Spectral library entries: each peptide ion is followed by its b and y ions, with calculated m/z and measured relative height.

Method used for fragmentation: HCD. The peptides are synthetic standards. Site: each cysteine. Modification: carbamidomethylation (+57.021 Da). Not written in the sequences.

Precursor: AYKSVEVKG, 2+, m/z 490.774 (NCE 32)
204.134	919	y2
235.108	150	b2
303.203	500	y3
363.203	60	b3
373.724	500	y7++
432.245	190	y4
450.235	190	b4
455.256	270	y8++
531.314	280	y5
549.303	100	b5
618.346	999	y6
678.346	350	b6
746.441	929	y7
777.414	330	b7
909.504	70	y8

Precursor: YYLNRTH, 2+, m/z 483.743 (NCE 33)
156.077	150	y1
257.124	40	y2
320.680	70	y5++
327.134	110	b2
402.212	150	y6++
413.226	50	y3
527.268	370	y4
640.353	999	y5
710.362	40	b5
803.416	430	y6
811.410	20	b6

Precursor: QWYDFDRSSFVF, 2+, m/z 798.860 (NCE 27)
166.086	460	y1
265.155	310	y2
315.145	230	b2
478.208	110	b3
593.252	160	b9++
666.786	160	b10++
716.320	70	b11++
742.388	150	y6
857.415	140	y7
1004.484	280	y8
1011.432	40	b7
1119.510	509	y9
1185.496	90	b9
1282.574	999	y10
1332.564	190	b10
1431.633	70	b11
1468.653	50	y11

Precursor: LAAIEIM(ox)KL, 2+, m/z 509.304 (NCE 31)
132.102	30	y1
185.128	999	b2
256.166	440	b3
260.197	200	y2
381.725	60	y6++
407.232	330	y3
498.292	40	b5
520.316	230	y4
649.359	519	y5
762.443	220	y6
833.480	539	y7
904.517	330	y8

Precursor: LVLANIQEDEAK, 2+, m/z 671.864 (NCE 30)
147.113	50	y1
213.160	999	b2
218.150	90	y2
326.244	270	b3
347.193	60	y3
397.281	60	b4
462.219	130	y4
473.727	50	y8++
511.324	50	b5
565.788	100	y10++
591.262	200	y5
624.408	30	b6
719.321	500	y6
832.405	300	y7
946.448	699	y8
1017.485	899	y9
1130.569	969	y10
1229.637	60	y11

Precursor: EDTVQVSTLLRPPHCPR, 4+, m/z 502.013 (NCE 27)
175.119	10	y1
245.077	60	b2
272.172	30	y2
346.124	40	b3
382.187	70	y6++
382.550	40	y9+++
416.233	90	y10+++
432.202	20	y3
445.243	190	y11+++
460.238	110	y7++
478.266	70	y12+++
516.780	470	y8++
520.952	90	y13+++
553.975	20	y14+++
573.322	440	y9++
623.846	589	y10++
667.362	999	y11++
672.320	30	b6
716.896	320	y12++
763.367	40	y6
780.925	130	y13++

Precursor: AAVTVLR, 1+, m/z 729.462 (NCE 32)
143.081	40	b2
175.119	999	y1
242.150	190	b3
288.203	100	y2
343.198	549	b4
442.266	270	b5
587.388	90	y5

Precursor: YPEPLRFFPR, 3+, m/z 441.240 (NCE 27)
261.123	20	b2
272.172	10	y2
466.777	420	y7++
531.298	240	y8++
579.825	999	y9++

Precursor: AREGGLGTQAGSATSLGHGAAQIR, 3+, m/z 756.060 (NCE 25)
175.119	170	y1
288.203	64	y2
376.712	489	y7++
405.222	340	y8++
435.725	42	b9++
461.764	149	y9++
471.231	64	b5
487.299	106	y4
499.754	64	b11++
505.281	128	y10++
543.270	106	b12++
555.804	255	y11++
558.336	106	y5
578.789	128	b13++
584.315	128	b6
615.357	808	y6
629.313	170	b14++
634.839	106	y13++
641.337	64	b7
663.350	106	y14++
672.829	128	b15++
698.868	128	y15++
729.371	85	b16++
742.384	234	b8
752.416	446	y7
757.882	85	b17++
762.898	64	y16++
809.438	999	y8
813.421	106	y17++
826.411	553	b18++
841.932	64	y18++
854.922	170	b19++
870.443	128	b9
890.440	170	b20++
922.522	191	y9
925.959	85	b21++
941.480	170	b10
989.988	106	b22++
998.501	64	b11
1009.554	191	y10
1020.017	42	y22++
1046.530	128	b23++
1085.533	106	b12
1110.601	191	y11
1156.571	85	b13
1181.639	64	y12
1257.618	64	b14
1325.692	42	y14
1344.650	106	b15
1457.734	85	b16
1514.756	191	b17

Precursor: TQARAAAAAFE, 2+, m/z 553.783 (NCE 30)
148.060	360	y1
295.129	559	y2
301.151	10	b3
335.685	40	b7++
366.166	30	y3
371.204	110	b8++
406.722	60	b9++
437.203	10	y4
457.252	10	b4
528.289	40	b5
599.326	30	b6
670.363	130	b7
741.400	300	b8
806.416	70	y8
812.437	999	b9
959.506	280	b10

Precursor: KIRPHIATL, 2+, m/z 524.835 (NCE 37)
132.102	110	y1
233.150	330	y2
304.187	10	y3
316.703	539	b5++
373.245	290	b6++
398.287	150	b3
408.764	270	b7++
459.288	60	b8++
495.340	10	b4
632.399	999	b5
651.382	30	y6
745.483	160	b6
807.484	110	y7
816.520	160	b7
917.568	30	b8
920.568	80	y8

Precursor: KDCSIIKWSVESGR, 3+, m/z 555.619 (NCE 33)
175.119	125	y1
232.140	42	y2
244.129	97	b2
319.172	263	y3
404.160	42	b3
410.701	42	y7++
448.215	375	y4
474.749	153	y8++
491.192	55	b4
516.271	97	b8++
531.291	42	y9++
547.283	388	y5
559.787	42	b9++
604.276	236	b5
631.349	42	y11++
634.315	999	y6
711.364	97	y12++
717.360	250	b6
768.877	166	y13++
820.395	582	y7
845.455	97	b7
948.490	139	y8
1061.574	55	y9

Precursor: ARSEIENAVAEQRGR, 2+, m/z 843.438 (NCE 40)
175.119	666	y1
228.146	761	b2
232.140	833	y2
315.178	238	b3
388.242	119	y3
400.698	143	b7++
408.228	24	y7++
436.217	262	b8++
443.746	71	y8++
444.220	975	b4
485.751	71	b9++
500.768	214	y9++
516.300	595	y4
521.270	48	b10++
557.304	190	b5
565.289	48	y10++
621.831	166	y11++
645.343	71	y5
686.347	880	b6
716.380	190	y6
727.871	523	b13++
729.868	238	y13++
756.382	595	b14++
800.390	428	b7
807.919	48	y14++
815.448	119	y7
871.427	714	b8
886.485	119	y8
970.495	571	b9
1000.528	190	y9
1041.532	404	b10
1129.571	119	y10
1170.575	999	b11
1242.655	119	y11
1298.634	166	b12
1458.729	71	y13
1511.756	48	b14

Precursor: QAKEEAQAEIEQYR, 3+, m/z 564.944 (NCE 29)
175.119	120	y1
200.103	100	b2
329.164	80	b6++
338.182	190	y2
354.687	50	y5++
393.193	110	b7++
428.712	110	b8++
466.241	430	y3
493.233	100	b9++
586.283	70	b5
595.283	999	y4
657.320	160	b6
708.367	989	y5
785.379	80	b7
837.410	659	y6
856.416	40	b8
908.447	699	y7
985.458	70	b9